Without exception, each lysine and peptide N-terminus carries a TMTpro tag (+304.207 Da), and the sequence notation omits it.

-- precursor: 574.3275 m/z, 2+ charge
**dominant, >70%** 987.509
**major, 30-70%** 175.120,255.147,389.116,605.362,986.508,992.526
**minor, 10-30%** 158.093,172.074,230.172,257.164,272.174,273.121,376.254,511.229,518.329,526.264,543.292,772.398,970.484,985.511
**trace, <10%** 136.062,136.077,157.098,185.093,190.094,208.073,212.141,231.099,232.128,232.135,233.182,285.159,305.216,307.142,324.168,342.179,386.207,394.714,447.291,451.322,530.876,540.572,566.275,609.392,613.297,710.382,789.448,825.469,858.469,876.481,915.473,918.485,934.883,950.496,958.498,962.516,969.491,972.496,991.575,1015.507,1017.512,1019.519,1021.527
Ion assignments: 175.120 is y1 | 272.174 is y2 | 543.292 is y5 | 772.398 is y8 | 376.254 is b1 | 447.291 is b2 | 518.329 is b3 | 605.362 is b4 | 789.448 is b6 | 876.481 is b7 | 158.093 is y1-NH3 | 255.147 is y2-NH3 | 342.179 is y3-NH3 | 526.264 is y5-NH3 | 613.297 is y6-NH3 | 858.469 is b7-H2O | 305.216 is tag ion
Best candidate: AAASPSSPR (confident)
Elemental formula: C42[13C]7H83N13[15N]2O16
Theoretical neutral mass: 1146.6318 Da
Mass error: +7.5 ppm
Intensity explained: 34%
Cleavages seen: 7 of 8
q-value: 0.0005
Protein match: Kinase non-catalytic C-lobe domain-containing protein 1 (Kndc1, Q0KK55)
Position in protein: 837-845
Taxon: Mus musculus
Precursor neutral mass: 1146.640 Da
Residues the ladder does not order: P5-S6

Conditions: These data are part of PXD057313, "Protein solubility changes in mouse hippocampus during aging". The material is from Mus musculus. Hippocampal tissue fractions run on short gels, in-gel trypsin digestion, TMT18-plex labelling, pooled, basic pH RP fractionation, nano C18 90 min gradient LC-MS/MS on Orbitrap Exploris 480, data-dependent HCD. Sample details: run type: fraction series; material: hippocampus; fraction: 27. The digesting enzyme was trypsin. Acquired on Orbitrap Exploris 480 with HCD.